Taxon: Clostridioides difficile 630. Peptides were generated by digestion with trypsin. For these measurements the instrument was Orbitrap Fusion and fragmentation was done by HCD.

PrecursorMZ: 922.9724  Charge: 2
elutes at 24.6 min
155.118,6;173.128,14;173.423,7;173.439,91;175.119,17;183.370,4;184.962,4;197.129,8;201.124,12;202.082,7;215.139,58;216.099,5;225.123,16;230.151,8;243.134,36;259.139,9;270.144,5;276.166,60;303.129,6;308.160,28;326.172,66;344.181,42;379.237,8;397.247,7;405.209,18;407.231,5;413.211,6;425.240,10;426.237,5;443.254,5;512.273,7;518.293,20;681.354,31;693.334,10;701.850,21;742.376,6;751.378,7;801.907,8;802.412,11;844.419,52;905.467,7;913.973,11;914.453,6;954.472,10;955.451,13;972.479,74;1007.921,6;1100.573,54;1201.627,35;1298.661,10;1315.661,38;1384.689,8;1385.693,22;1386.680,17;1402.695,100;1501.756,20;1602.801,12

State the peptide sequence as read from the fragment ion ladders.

The precursor appears at m/z 922.9724 with charge 2+; its neutral mass is 1843.930 Da.

y fragments, read from the C-terminus, starting with one water and one proton (19.018):
y1 175.119: +156.101 = R
y2 276.166: +101.047 = T
y3 405.209: +129.043 = E
y4 518.293: +113.084 = L/I
y5 681.354: +163.061 = Y
y6 844.419: +163.065 = Y
y7 972.479: +128.060 = Q
y8 1100.573: +128.094 = K
y9 1201.627: +101.054 = T
y10 1315.661: +114.034 = N
y11 1402.695: +87.034 = S
y12 1501.756: +99.061 = V
y13 1602.801: +101.045 = T
End of the y ladder to MH+: 242.14 = a gap that fits E + L/I, or K + N (order open)

We read the b series from the N-terminus, starting from a proton (1.007):
b2 243.134: +242.127 = a gap that fits E + L/I, or K + N (order open)
b3 344.181: +101.047 = T
b4 443.254: +99.073 = V

Putting the steps together: <242.127>TVSNTKQYYLETR. This is not a full sequence. L stands for leucine or isoleucine, which have the same mass.

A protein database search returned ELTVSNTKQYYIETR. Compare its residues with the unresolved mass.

- EL: calculated 242.127, observed 242.127
The peptide's calculated mass is 1843.932 Da.

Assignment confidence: very high
Peak identities:
173.128  internal TV-CO
175.119  y1
201.124  internal TV
202.082  internal SN
215.139  a2
216.099  internal NT
225.123  b2-H2O
230.151  internal TK
243.134  b2
259.139  y2-NH3
276.166  y2
303.129  internal SNT
326.172  b3-H2O
344.181  b3
405.209  y3
425.240  b4-H2O
443.254  b4
512.273  b5-H2O
518.293  y4
681.354  y5
693.334  y11-NH3++
701.850  y11++
742.376  y12-H2O++
751.378  y12++
801.907  y13++
802.412  y13++ isotope
844.419  y6
913.973  prec-H2O++
914.453  prec-NH3++
954.472  y7-H2O
955.451  y7-NH3
972.479  y7
1100.573  y8
1201.627  y9
1315.661  y10
1384.689  y11-H2O
1402.695  y11
1501.756  y12
1602.801  y13